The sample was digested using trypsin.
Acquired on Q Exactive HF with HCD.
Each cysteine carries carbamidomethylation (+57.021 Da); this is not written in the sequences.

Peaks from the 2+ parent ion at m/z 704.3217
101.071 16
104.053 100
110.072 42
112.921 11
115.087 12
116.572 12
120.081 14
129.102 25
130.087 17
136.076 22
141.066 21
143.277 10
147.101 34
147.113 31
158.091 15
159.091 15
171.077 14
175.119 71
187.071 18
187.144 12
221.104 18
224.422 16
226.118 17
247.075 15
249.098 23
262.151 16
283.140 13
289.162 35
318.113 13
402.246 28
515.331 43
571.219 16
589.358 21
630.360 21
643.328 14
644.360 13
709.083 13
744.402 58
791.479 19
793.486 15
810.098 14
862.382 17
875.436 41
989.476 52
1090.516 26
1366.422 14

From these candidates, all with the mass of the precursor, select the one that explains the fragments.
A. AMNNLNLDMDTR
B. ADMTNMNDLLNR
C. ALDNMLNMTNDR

B, ADMTNMNDLLNR. Matched fragment ions of the b and y series: 1 for A, 10 for B and 1 for C.

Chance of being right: 99%
Peak assignments:
| m/z | ion |
|---|---|
| 104.05 | Imm-M |
| 158.09 | y(1)-NH3 |
| 175.12 | y(1) |
| 187.07 | b(2) |
| 247.08 | int. DM |
| 289.16 | y(2) |
| 318.11 | b(3) |
| 402.25 | y(3) |
| 515.33 | y(4) |
| 630.36 | y(5) |
| 744.40 | y(6) |
| 875.44 | y(7) |
| 989.48 | y(8) |